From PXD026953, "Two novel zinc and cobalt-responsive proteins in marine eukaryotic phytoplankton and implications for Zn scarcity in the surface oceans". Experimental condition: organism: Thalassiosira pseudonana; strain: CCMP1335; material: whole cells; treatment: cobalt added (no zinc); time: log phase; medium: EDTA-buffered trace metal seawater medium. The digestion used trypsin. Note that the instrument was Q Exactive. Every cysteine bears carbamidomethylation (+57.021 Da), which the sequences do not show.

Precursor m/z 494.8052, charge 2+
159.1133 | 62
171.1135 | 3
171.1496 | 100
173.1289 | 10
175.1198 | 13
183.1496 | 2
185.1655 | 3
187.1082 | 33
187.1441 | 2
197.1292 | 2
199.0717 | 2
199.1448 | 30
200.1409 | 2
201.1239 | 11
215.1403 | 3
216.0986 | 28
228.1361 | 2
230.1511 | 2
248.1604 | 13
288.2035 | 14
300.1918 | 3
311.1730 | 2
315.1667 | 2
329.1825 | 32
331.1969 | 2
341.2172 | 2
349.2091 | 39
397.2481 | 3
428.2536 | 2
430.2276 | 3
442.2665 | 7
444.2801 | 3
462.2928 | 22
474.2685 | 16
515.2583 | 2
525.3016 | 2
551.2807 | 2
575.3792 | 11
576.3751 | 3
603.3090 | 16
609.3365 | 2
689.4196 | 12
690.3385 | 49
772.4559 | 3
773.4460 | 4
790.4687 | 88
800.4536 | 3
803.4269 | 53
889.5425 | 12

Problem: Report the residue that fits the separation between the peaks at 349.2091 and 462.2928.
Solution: The gap equals 113.0837 and corresponds to leucine or isoleucine (L/I), which has a residue mass of 113.0841.

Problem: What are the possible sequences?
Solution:
1) VVTNLITTK | 0.99

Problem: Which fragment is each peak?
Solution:
a2: 171.1496
VT-CO internal: 173.1289
IT-CO internal: 187.1441
IT-H2O internal: 197.1292
b2: 199.1448
NL-CO internal: 200.1409
VT internal: 201.1239
IT internal: 215.1403
TN internal: 216.0986
NL internal: 228.1361
y2-H2O: 230.1511
y2: 248.1604
b3: 300.1918
TNL-H2O internal: 311.1730
VTN internal: 315.1667
TNL internal: 329.1825
y3-H2O: 331.1969
NLI internal: 341.2172
y3: 349.2091
VTNL internal: 428.2536
TNLI internal: 442.2665
y4-H2O: 444.2801
y4: 462.2928
y5: 575.3792
y6: 689.4196
y7-H2O: 772.4559
y7-NH3: 773.4460
y7: 790.4687
y8: 889.5425

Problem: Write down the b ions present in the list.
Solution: b2 and b3.

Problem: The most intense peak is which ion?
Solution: mz=171.1496; ion=a2; description=the first 2 residues (VV), charge 1+, minus CO

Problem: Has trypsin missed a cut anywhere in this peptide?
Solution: Zero.